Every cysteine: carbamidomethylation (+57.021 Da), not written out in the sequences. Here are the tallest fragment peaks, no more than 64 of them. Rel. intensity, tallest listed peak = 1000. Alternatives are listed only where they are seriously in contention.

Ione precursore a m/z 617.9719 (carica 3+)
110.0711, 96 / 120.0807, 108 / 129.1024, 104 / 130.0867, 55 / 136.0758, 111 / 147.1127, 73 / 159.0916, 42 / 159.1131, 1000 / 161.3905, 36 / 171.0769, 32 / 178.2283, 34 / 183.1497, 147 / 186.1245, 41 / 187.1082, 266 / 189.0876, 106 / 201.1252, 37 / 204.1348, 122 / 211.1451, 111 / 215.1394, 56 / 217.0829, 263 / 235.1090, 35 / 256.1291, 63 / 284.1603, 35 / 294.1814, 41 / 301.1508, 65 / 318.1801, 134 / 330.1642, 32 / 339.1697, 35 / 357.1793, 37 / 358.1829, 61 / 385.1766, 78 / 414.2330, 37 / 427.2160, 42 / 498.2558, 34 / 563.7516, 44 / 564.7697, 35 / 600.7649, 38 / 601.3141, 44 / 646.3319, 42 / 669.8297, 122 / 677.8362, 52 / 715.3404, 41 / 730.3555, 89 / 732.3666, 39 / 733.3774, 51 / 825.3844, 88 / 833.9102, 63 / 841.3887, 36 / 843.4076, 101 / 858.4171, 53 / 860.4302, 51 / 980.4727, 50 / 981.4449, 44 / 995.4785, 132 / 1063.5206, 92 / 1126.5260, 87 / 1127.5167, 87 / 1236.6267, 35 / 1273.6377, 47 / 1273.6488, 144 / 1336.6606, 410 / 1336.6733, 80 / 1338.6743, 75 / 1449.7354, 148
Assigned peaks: y1+ +K 147.11 | y2+ +G 204.13 | y3+ +N 318.18 | y6+ +DWL 732.37 | y7+ +Q 860.43 | y11++ 677.84 | b2+ +SV 187.11 | b4+ +SE(-18.01) 385.18 | b5+ +L 498.26 | y1-H2O+ 129.10 | y1-NH3+ 130.09 | y2-H2O+ 186.12 | y3-NH3+ 301.15 | y4-NH3+ 414.23 | y6-NH3+ 715.34 | y7-NH3+ 843.41 | y8-NH3+ 980.47 | y9-H2O+ 1126.53 | y9-H2O++ 563.75 | y11-H2O+ 1336.66 | y12-H2O+ 1449.74 | b3-H2O+ 256.13 | a2+ 159.11 | a4+ 357.18 | internal LP-CO 183.15 | internal LP 211.15 | internal PIM(+15.99) 358.18 | immonium H 110.07 | immonium W 159.09
Top hit: SVSE(-18.01)LPIM(+15.99)HQDWLNGK - 35%; SVS(-18.01)ELPIM(+15.99)HQDWLNGK - 25%; SVS(-18.01)ELP(+15.99)IMHQDWLNGK - 10%; anything else - 30%
Observed mass: 1850.894 Da

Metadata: Derived from Homo sapiens. Sample details: strain: HEK293T; material: cells; treatment: insulin; dose: 100 nM; time: 30 min; extract: anti-FLAG immunoprecipitation. Protease: trypsin. Acquired on Orbitrap Fusion Lumos. Where isotope peaks gave a fragment's charge, it was converted to its singly charged m/z.